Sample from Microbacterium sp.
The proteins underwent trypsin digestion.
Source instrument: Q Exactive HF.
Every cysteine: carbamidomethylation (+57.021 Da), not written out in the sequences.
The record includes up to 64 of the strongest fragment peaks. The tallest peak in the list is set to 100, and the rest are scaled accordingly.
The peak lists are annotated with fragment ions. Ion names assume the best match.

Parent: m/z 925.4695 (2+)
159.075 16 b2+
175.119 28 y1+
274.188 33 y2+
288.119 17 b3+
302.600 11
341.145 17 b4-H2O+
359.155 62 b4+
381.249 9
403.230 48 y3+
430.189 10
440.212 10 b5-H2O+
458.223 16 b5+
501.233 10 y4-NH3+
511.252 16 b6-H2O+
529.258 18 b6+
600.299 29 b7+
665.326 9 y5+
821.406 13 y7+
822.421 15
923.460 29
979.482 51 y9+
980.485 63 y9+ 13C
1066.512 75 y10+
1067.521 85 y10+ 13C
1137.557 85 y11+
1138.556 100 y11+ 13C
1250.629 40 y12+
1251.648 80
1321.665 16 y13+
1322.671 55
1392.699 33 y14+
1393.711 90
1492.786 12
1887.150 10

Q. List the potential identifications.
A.
1. SAEAVAALASGTGVFDEVR (confident, 99%)

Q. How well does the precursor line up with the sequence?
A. With a calculated m/z of 925.4682, the error comes to +1.5 ppm.